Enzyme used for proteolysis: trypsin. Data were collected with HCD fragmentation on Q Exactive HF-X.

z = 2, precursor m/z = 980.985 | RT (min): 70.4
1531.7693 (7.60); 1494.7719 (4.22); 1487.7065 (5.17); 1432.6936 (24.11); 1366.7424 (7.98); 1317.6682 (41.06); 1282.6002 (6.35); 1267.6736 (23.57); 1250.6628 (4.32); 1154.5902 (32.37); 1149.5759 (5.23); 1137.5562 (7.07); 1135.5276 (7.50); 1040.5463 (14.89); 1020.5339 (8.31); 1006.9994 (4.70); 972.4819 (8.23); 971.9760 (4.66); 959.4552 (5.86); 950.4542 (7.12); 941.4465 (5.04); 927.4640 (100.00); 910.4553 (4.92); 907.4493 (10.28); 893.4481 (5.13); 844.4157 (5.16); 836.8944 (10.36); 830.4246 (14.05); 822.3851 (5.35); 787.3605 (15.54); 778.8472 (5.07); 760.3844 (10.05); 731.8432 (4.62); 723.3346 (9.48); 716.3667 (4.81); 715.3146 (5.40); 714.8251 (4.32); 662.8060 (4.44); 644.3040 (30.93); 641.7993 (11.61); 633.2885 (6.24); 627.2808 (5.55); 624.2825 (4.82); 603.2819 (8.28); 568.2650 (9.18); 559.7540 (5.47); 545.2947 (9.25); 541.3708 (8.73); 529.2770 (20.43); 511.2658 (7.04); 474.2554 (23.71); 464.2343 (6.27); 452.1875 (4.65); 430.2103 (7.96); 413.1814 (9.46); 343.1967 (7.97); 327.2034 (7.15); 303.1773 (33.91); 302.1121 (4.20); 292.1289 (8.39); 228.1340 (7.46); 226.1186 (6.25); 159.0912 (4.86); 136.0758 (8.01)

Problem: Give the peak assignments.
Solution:
474.26 → y4
545.29 → y5
760.38 → y7
907.45 → y8
1020.53 → y9
1149.58 → y10
1317.67 → y12
1432.69 → y13
1531.77 → y14
830.42 → y15²⁺
302.11 → b2
430.21 → b3
529.28 → b4
644.30 → b5
941.45 → b8
1487.71 → b13
413.18 → b3-NH3
511.27 → b4-H2O
627.28 → b5-NH3
971.98 → precursor-H2O²⁺
972.48 → precursor-NH3²⁺
343.20 → int(DKV)
159.09 → W immonium

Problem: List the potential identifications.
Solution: WDKVDPAELFSQAPTEK, probability 99%

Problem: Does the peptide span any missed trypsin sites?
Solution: 1 (after K3).

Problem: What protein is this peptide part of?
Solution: DNA topoisomerase 3-beta-1 (Top3b, Q9Z321), residues 73 to 89.

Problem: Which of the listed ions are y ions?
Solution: y4, y5, y7, y8, y9, y10, y12, y13, y14 and y15.